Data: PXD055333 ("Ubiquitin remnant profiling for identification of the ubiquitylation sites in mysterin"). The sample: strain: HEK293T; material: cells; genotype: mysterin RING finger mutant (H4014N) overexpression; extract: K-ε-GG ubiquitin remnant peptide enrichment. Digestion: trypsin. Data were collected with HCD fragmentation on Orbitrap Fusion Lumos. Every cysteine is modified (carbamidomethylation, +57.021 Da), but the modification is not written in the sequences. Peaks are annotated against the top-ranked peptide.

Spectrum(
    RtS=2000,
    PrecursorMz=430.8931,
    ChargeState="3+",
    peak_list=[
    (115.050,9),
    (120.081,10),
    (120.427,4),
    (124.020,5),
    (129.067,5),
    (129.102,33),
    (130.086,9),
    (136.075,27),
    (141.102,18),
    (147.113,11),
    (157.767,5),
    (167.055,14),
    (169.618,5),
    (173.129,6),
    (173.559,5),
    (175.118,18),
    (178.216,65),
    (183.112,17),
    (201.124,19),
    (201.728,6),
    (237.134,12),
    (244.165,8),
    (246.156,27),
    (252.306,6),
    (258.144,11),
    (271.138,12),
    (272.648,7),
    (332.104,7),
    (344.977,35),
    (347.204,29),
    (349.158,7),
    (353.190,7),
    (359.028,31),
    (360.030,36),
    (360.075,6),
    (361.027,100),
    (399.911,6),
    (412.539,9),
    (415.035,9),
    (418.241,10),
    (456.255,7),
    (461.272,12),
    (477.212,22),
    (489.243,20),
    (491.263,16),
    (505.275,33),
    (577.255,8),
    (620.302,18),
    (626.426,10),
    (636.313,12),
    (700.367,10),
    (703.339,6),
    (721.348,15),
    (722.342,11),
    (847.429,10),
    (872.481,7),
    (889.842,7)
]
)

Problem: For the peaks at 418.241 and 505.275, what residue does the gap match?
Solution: Taking the difference yields 87.034, in agreement with serine (S), residue mass 87.032.

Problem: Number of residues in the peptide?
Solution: 11 residues.

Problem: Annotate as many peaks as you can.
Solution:
- y1, 175.118
- y3, 347.204
- y4, 418.241
- y5, 505.275
- y6, 620.302
- y7, 721.348
- y7-H2O, 703.339
- a2, 201.124

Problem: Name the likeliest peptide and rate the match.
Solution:
  EVVK[+114.0429]TDSAATR (very high, 99%)

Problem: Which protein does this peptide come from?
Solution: Zinc finger protein ZPR1 (ZPR1, O75312), residues 116 to 126.

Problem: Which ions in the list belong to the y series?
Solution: y1, y3, y4, y5, y6 and y7.

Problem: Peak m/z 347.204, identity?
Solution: The ion at m/z 347.204 is y3, corresponding to the last 3 residues (ATR), charge 1+.

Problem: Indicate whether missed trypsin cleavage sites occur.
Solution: There are none.